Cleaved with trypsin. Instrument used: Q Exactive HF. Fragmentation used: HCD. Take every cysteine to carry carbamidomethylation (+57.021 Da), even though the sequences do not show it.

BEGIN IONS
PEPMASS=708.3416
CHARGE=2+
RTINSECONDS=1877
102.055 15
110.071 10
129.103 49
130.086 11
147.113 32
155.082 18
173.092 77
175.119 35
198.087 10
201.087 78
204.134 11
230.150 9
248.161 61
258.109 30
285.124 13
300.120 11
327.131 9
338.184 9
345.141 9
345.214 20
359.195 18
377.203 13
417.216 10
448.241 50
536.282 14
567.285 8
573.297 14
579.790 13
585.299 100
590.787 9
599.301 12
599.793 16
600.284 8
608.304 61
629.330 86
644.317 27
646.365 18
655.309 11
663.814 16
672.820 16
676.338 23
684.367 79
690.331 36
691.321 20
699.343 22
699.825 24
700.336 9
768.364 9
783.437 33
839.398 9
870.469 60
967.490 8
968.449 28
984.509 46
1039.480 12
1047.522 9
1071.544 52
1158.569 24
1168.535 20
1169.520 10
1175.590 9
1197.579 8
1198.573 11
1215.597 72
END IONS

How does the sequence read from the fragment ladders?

The precursor at m/z 708.3416 with charge 2+ has a neutral mass of 1414.669 Da.

Reading from the C-terminal end, the y series starts at water plus a proton (19.018):
y1 147.113: +128.095 = K
y2 248.161: +101.048 = T
y3 377.203: +129.042 = E
y4 448.241: +71.038 = A
y5 585.299: +137.058 = H
y6 684.367: +99.068 = V
y7 783.437: +99.070 = V
y8 870.469: +87.032 = S
y9 984.509: +114.040 = N
y10 1071.544: +87.035 = S
y11 1158.569: +87.025 = S
y12 1215.597: +57.028 = G
Taking the last y ion from MH+ leaves 200.08 = a gap that could be A + E

b series, read from the N-terminus, beginning at a proton (1.007):
b2 201.087: +200.080 = a gap that could be A + E
b3 258.109: +57.022 = G
b4 345.141: +87.032 = S
b 968.449: +623.308 = an open gap
b 1039.480: +71.031 = A
Last b ion to whole peptide (MH+, less water): 358.19 = an open gap

These singly charged ions give only part of the sequence: [200.080]GSSNSVVHAETK.

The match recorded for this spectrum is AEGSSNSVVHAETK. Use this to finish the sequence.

The gap of 200.080 is AE, calculated 200.080.
Its calculated mass is 1414.669 Da, and the precursor gives 1414.669.

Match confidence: 0.99
Interpreted peaks:
imm(E) 102.055
imm(H) 110.071
y1-H2O 129.103
y1-NH3 130.086
y1 147.113
a2 173.092
b2 201.087
y2-H2O 230.150
y2 248.161
b3 258.109
b4-H2O 327.131
b4 345.141
y3-H2O 359.195
y3 377.203
y4 448.241
y5-H2O 567.285
y11²⁺ 579.790
y5 585.299
y12-H2O²⁺ 599.301
y12-NH3²⁺ 599.793
y12²⁺ 608.304
y13-H2O²⁺ 663.814
y13²⁺ 672.820
y6 684.367
p-H2O²⁺ 699.343
p-NH3²⁺ 699.825
y7 783.437
y8 870.469
y9-NH3 967.490
b10 968.449
y9 984.509
b11 1039.480
y10 1071.544
y11 1158.569
y12-H2O 1197.579
y12-NH3 1198.573
y12 1215.597